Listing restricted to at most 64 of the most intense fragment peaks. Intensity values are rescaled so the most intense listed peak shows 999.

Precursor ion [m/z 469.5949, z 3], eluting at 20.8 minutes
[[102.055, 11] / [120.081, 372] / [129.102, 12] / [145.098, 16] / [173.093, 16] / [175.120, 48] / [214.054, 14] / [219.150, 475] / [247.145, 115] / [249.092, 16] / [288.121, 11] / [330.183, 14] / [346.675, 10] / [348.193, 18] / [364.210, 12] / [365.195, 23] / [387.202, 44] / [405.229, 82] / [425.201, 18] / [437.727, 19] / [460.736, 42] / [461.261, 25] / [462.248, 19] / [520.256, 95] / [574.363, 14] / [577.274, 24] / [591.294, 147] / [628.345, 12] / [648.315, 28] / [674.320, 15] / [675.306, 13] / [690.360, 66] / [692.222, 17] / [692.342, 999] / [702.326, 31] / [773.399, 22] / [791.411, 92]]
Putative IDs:
1) HLNPEEISVIQK (90%)
Modified residues: none | Chemical formula: C62H103N17O20 | Error: +4.5 ppm | Matched intensity: 10% | Cleavages seen: 5 of 11 | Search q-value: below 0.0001 | Protein: Pyruvate oxidoreductase (Synthase) subunit beta (porB, Q6LX48) | Stretches of unproven order: H1-N3, E6-I7, V9-K12
Fragment annotation: [(102.06, "Imm-E"), (129.10, "y1-H2O"), (365.20, "b3"), (460.74, "b8 2+"), (462.25, "b4"), (574.36, "y5"), (591.29, "b5"), (702.33, "b6-H2O")]
Likely also present: FVTADMVR (2+), giving y1 175.12, b2 247.15, b3 348.19, y3 405.23, y4 520.26, y6 692.34, y7 791.41

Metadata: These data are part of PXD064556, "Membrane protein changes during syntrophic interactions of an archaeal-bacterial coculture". Organisms in this study: Nitratidesulfovibrio vulgaris str. Hildenborough and Methanococcus maripaludis S2. Recorded for this sample: material: whole cells; medium: CCMA medium, anaerobic, 37 °C; time: stationary phase. Proteolytic enzyme: trypsin. Which instrument and fragmentation? Orbitrap Exploris 480 and HCD.